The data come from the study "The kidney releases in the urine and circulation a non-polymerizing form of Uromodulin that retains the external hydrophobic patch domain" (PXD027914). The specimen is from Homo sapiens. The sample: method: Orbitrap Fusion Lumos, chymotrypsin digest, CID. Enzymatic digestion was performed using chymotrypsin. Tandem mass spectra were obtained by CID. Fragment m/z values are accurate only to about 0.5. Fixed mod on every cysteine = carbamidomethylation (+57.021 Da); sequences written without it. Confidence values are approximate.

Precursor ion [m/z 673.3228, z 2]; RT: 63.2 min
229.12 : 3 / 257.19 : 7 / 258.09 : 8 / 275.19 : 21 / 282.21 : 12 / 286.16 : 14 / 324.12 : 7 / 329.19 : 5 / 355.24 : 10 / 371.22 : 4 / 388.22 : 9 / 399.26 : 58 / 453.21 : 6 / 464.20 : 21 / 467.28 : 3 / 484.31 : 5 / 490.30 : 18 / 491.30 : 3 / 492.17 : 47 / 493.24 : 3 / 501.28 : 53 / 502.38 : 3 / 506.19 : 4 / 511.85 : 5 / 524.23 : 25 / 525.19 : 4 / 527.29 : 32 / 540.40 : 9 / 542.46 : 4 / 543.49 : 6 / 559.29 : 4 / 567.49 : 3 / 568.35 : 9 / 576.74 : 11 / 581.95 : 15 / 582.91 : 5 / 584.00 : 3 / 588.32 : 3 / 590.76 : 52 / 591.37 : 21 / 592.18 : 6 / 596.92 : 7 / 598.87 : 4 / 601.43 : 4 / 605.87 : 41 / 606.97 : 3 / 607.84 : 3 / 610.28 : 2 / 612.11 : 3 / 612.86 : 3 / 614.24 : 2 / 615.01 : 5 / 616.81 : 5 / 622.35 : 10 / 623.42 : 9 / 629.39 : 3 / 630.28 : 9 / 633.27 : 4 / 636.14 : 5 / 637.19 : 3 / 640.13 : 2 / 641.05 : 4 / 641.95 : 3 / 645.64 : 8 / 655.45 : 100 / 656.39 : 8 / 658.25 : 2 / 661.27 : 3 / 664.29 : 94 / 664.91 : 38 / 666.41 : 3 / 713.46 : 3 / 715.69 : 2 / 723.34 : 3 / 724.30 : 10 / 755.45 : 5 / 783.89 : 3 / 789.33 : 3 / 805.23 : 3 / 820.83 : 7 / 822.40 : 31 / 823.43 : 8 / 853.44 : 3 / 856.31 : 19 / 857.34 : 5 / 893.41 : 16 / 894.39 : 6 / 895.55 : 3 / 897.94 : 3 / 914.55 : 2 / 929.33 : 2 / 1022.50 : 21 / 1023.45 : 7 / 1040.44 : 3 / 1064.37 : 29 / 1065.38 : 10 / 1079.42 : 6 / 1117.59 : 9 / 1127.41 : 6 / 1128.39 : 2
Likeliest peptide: HNQLETVAEGTF [secure]
Error: +0.0 ppm | Source protein: Carboxypeptidase N subunit 2 (CPN2, P22792) | Residues whose order the peaks leave open: H1-L4
Annotation:
* 324.12 = y3
* 453.21 = y4
* 524.23 = y5
* 724.30 = y7
* 853.44 = y8
* 622.35 = b5
* 723.34 = b6
* 822.40 = b7
* 893.41 = b8
* 1022.50 = b9
* 1079.42 = b10
* 540.40 = b10(2+)
* 590.76 = b11(2+)
* 506.19 = y5-H2O
* 664.29 = prec-H2O(2+)
* 525.19 = y5 isotope
* 823.43 = b7 isotope
* 894.39 = b8 isotope
* 1023.45 = b9 isotope